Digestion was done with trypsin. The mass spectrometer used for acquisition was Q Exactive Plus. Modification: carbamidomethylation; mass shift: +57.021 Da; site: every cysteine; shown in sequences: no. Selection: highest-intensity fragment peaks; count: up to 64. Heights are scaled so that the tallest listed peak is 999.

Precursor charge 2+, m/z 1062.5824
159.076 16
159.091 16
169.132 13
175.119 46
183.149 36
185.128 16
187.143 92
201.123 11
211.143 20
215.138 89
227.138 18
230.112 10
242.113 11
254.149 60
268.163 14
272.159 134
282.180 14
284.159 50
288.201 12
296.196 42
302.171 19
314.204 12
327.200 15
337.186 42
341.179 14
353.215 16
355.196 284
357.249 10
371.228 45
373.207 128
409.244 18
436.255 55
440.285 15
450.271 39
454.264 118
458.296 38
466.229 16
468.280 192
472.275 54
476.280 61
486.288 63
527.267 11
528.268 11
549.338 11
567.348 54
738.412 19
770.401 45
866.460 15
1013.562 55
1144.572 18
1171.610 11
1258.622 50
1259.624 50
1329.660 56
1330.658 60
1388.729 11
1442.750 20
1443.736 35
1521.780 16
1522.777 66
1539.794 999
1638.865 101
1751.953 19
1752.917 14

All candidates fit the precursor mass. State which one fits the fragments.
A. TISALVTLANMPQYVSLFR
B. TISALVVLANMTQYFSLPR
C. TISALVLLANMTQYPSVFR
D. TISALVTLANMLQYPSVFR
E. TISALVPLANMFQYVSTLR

E. b and y ions with a match: 9 for A, 9 for B, 9 for C, 9 for D and 17 for E.

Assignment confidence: 0.99
Matched peaks: 159.076: SA internal, 175.119: y1, 183.149: PL-CO internal, 185.128: AL internal, 187.143: a2, 201.123: IS internal, 211.143: PL internal, 215.138: b2, 254.149: ISA-H2O internal, 272.159: ISA internal, 282.180: PLA internal, 284.159: b3-H2O, 288.201: y2, 302.171: b3, 355.196: b4-H2O, 371.228: SALV internal, 373.207: b4, 458.296: a5, 468.280: b5-H2O, 476.280: y4, 486.288: b5, 527.267: PLANM internal, 567.348: b6-H2O, 738.412: y6, 770.401: y13 2+, 866.460: y7, 1144.572: y9, 1258.622: y10, 1259.624: y10 isotope, 1329.660: y11, 1330.658: y11 isotope, 1442.750: y12, 1521.780: y13-H2O, 1522.777: y13-NH3, 1539.794: y13, 1638.865: y14, 1751.953: y15